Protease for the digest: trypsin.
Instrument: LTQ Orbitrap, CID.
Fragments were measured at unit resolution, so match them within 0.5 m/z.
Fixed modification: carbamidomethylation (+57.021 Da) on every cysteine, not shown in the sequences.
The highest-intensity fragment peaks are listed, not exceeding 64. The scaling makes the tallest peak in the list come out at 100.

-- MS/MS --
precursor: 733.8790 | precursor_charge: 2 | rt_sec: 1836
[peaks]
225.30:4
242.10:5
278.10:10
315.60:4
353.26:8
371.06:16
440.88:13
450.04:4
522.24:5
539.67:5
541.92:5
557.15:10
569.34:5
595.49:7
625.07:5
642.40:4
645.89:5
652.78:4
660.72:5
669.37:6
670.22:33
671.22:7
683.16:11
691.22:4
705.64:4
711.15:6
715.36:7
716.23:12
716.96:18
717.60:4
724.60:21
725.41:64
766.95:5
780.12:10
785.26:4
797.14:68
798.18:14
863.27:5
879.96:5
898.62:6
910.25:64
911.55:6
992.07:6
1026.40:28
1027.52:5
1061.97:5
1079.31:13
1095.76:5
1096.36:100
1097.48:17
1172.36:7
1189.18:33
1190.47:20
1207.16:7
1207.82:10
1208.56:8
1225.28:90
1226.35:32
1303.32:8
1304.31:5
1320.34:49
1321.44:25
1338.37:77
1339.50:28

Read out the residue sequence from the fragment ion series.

The neutral mass of the precursor (m/z 733.8790, 2+) is 1465.743 Da.

Start at 19.018 (water plus a proton) and follow the y series from the C-terminus:
y2 278.10: +259.08 = tentatively C(+57.02) + V, or K/Q + M, order unknown
y3 440.88: +162.78 = Y
y5 683.16: +242.28 = tentatively E + L/I, or K/Q + N, order unknown
y6 797.14: +113.98 = N
y7 910.25: +113.11 = L/I
y8 1096.36: +186.11 = W
y9 1225.28: +128.92 = E
y10 1338.37: +113.09 = L/I
Last y ion to whole peptide (MH+): 128.38 = K/Q

Start at 1.007 (a proton) and follow the b series from the N-terminus:
b2 242.10: +241.09 = tentatively K/Q + L/I, order unknown
b3 371.06: +128.96 = E
b4 557.15: +186.09 = W
b5 670.22: +113.07 = L/I
b ion 1026.40: +356.18 = an unassigned stretch
b ion 1320.34: +293.94 = tentatively F + F, or F + M(+15.99), or M + Y, or M(+15.99) + M(+15.99), order unknown
End of the b ladder to MH+ - H2O: 128.40 = K/Q

Given the precursor mass, the b ion at 1320.34 and the y ion at 278.10 break bonds that are 130.68 apart: M

So far the sequence reads (K/Q)LEWLN<242.28>YM(K/Q), with masses in place of the unread parts. L stands for leucine or isoleucine, which have the same mass.

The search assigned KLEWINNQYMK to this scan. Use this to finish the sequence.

Gap 242.28 -> NQ (242.102)
The whole peptide comes to 1465.739 Da, against 1465.743 measured.

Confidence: secure, 99%
Fragment ions: 278.10 = y2, 440.88 = y3, 683.16 = y5, 797.14 = y6, 910.25 = y7, 1096.36 = y8, 1225.28 = y9, 1338.37 = y10, 242.10 = b2, 371.06 = b3, 557.15 = b4, 670.22 = b5, 1026.40 = b8, 1320.34 = b10, 780.12 = y6-17, 1079.31 = y8-17, 1172.36 = b9-17, 724.60 = parent-18^2, 671.22 = b5 13C, 798.18 = y6 13C, 1027.52 = b8 13C, 1097.48 = y8 13C, 1226.35 = y9 13C, 1339.50 = y10 13C